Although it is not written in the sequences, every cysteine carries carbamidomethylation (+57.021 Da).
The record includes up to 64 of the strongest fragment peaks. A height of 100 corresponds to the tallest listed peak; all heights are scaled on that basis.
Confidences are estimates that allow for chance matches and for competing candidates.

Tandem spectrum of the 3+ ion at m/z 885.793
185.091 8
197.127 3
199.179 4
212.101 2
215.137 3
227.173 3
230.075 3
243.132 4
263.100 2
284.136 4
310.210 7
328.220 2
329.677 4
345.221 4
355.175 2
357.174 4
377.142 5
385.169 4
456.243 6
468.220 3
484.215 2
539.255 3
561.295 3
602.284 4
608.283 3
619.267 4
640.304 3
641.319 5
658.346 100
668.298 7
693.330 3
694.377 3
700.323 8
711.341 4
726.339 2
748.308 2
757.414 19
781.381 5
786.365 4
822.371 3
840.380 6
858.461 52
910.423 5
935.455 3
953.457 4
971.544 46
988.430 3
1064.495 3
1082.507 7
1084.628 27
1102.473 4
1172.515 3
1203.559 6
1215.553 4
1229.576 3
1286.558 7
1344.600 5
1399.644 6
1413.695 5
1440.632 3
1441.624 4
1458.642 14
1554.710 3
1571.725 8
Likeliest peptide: TAPSPWAELEFDNIILTVPSEAVR (very strong)
Mods: none
Chemical formula: C121H187N29O38
Cleavages seen: 16 of 23
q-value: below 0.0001
From protein: Si:ch211-210b2.2 (LOC115569421, A0A671TIB5)
Protein's organism: Sparus aurata
Precursor neutral mass: 2654.357 Da
Fragment ions: {"185.091": "internal-PS", "197.127": "internal-VP", "199.179": "internal-II-CO", "215.137": "internal-LT", "227.173": "internal-II", "230.075": "internal-DN", "243.132": "internal-EL", "263.100": "internal-FD", "284.136": "internal-PW", "310.210": "internal-ILT-H2O", "328.220": "internal-ILT", "329.677": "y6++", "345.221": "y3+", "355.175": "internal-PWA", "357.174": "b4+", "377.142": "internal-FDN", "385.169": "internal-PSEA", "456.243": "internal-DNII", "468.220": "internal-PSPW", "484.215": "internal-PWAE", "539.255": "internal-PSPWA", "561.295": "y5+", "640.304": "b6+", "641.319": "y6-NH3+", "658.346": "y6+", "668.298": "internal-PSPWAE", "693.330": "b7-H2O+", "711.341": "b7+", "726.339": "internal-PWAELE", "757.414": "y7+", "822.371": "b8-H2O+", "840.380": "b8+", "858.461": "y8+", "935.455": "b9-H2O+", "953.457": "b9+", "971.544": "y9+", "1064.495": "b10-H2O+", "1082.507": "b10+", "1084.628": "y10+", "1229.576": "b11+", "1344.600": "b12+", "1440.632": "b13-H2O+", "1441.624": "b13-NH3+", "1458.642": "b13+", "1554.710": "b14-NH3+", "1571.725": "b14+"}

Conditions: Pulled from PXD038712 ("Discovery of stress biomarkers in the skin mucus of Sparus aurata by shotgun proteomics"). Species sampled: Sparus aurata. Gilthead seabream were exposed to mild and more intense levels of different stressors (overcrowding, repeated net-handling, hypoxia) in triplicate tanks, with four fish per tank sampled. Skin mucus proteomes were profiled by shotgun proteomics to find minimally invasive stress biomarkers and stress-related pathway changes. Sample conditions: material: skin mucus; treatment: repeated net-handling. Digest: trypsin. Instrument of acquisition: Q Exactive.